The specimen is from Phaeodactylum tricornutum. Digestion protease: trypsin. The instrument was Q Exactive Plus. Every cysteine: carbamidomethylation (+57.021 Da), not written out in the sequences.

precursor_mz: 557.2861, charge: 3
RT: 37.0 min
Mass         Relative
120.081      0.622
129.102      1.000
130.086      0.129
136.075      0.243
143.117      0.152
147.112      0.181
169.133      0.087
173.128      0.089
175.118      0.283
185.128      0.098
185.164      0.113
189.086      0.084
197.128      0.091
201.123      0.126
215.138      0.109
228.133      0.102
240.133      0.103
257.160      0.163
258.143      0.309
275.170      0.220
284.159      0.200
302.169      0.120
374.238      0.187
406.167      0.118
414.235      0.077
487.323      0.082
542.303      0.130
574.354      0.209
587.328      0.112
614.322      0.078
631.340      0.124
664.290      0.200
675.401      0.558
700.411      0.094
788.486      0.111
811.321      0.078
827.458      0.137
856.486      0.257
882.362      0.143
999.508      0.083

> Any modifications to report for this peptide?
Modified: yes (oxidation on M7).

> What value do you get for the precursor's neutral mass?
1668.836 Da, which is the difference m/z − 1.00728 multiplied by 3.

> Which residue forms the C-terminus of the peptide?
Lysine (K).

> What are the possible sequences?
FKSEGDM(ox)ALTSLVQK
Assignment confidence: 99%

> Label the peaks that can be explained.
120.08 [imm(F)] | 129.10 [y1-H2O] | 130.09 [y1-NH3] | 147.11 [y1] | 173.13 [internal SL-CO] | 185.13 [internal AL] | 189.09 [internal TS] | 197.13 [internal LT-H2O] | 201.12 [internal SL] | 215.14 [internal LT] | 228.13 [internal VQ] | 257.16 [y2-H2O] | 258.14 [y2-NH3] | 275.17 [y2] | 284.16 [internal LTS-H2O] | 302.17 [internal LTS] | 374.24 [y3] | 406.17 [b7 2+] | 487.32 [y4] | 574.35 [y5] | 664.29 [b6] | 675.40 [y6] | 788.49 [y7] | 811.32 [b7] | 882.36 [b8]

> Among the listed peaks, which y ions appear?
y1, y2, y3, y4, y5, y6 and y7.